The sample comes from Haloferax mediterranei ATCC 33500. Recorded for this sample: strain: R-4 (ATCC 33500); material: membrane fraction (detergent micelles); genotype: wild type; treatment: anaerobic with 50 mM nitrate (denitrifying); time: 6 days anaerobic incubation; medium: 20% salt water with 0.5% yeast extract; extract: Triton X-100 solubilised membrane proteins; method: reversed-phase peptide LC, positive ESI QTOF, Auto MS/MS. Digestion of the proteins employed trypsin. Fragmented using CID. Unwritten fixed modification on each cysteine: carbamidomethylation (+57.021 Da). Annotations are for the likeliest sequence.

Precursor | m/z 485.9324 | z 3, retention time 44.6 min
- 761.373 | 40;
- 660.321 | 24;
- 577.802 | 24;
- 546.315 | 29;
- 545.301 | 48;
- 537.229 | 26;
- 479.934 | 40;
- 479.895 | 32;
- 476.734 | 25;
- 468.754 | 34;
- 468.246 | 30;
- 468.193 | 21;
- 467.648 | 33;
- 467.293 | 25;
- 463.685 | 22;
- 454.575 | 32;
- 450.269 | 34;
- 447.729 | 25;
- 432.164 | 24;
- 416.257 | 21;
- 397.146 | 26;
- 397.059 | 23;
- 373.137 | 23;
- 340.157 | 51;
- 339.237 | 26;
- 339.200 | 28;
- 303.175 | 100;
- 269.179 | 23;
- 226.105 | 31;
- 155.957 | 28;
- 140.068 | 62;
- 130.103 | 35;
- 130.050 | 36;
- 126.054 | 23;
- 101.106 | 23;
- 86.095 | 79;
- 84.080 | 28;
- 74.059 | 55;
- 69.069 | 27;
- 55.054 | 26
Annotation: 303.175 is y2 +QR; 416.257 is y3 +L; 545.301 is y4 +E; 660.321 is y5 +D; 761.373 is y6 +T; 339.237 is b3 +KPI; 467.293 is b4 +Q; 450.269 is b4-NH3; 339.200 is b6-H2O²⁺; 447.729 is b8-NH3²⁺; 101.106 is a1; 74.059 is immonium T; 84.080 is immonium K-NH3; 86.095 is immonium L/I
Likeliest peptide: KPIQIDTDELQR
Confidence: secure
Chemical formula: C62H106N18O22 | Theoretical neutral mass: 1454.7729 Da | Matched intensity: 41% | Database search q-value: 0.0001 | From protein: Copper-containing nitrite reductase (aniA, I3RA07) | Taxon: Haloferax mediterranei | Observed mass: 1454.775 Da | Residues the ladder does not order: K1-I3, I5-D6, Q11-R12